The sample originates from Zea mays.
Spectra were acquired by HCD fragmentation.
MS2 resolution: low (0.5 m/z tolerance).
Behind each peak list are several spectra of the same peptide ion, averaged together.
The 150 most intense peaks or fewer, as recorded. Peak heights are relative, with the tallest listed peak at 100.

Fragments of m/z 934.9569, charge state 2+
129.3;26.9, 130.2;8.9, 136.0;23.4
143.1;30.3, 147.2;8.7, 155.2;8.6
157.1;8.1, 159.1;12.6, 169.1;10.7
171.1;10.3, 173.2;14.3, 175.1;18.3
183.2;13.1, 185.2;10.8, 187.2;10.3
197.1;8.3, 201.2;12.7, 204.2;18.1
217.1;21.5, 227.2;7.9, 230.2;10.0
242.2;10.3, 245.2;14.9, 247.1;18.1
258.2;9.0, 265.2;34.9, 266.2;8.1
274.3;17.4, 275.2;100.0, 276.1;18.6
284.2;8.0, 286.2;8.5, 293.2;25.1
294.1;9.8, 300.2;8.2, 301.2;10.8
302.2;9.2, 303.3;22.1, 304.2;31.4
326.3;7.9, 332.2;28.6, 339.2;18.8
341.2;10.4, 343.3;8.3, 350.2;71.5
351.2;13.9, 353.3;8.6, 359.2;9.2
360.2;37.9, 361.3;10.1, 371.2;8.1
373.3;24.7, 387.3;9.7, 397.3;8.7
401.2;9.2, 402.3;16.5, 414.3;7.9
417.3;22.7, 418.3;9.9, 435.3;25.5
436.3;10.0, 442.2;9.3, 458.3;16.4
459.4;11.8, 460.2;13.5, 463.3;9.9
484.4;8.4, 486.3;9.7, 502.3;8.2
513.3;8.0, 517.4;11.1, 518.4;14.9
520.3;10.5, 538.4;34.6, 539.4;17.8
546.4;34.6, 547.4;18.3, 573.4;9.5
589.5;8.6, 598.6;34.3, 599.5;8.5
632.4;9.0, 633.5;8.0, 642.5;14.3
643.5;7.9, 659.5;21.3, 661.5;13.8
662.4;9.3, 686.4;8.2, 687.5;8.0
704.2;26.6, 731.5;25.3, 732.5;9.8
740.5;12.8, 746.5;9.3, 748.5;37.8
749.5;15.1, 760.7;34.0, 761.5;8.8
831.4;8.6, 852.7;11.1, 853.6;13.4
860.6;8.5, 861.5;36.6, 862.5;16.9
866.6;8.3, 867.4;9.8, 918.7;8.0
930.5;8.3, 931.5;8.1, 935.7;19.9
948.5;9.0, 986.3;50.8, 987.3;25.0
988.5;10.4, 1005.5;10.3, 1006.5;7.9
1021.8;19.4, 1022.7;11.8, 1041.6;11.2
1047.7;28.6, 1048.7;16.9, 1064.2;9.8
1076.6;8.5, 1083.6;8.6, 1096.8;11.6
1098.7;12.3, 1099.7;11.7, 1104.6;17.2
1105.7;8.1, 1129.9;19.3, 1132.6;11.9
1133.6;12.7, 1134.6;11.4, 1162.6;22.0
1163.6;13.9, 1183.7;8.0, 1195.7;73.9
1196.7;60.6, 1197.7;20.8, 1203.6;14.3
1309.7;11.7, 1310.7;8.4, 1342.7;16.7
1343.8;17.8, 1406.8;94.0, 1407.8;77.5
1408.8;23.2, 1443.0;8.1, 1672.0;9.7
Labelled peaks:
147.2	y1
159.1	W immonium
187.2	y2-NH3
204.2	y2
265.2	a2
275.2	b2-H2O
286.2	y3-NH3
293.2	b2
303.3	y3
332.2	b3-H2O
350.2	b3
351.2	b3 13C
402.3	y4
435.3	a4
459.4	y5
463.3	b4
546.4	y6
661.5	y7
731.5	y8-NH3
732.5	y8-NH3 13C
748.5	y8
749.5	y8 13C
760.7	y14++
861.5	y9
862.5	y9 13C
1047.7	y10
1048.7	y10 13C
1162.6	y11
1163.6	y11 13C
1309.7	y12
1310.7	y12 13C
1406.8	y13
1407.8	y13 13C
Suggested sequence: EYGIPFDWLSDSGVVGK
Chance of being right: 99%
Other possibilities: nothing close
Modified residues: none; Elemental formula: C87H125N19O27; Theoretical neutral mass: 1867.8992 Da; Bonds covered: 15 of 16; Order taken from the database: E1-Y2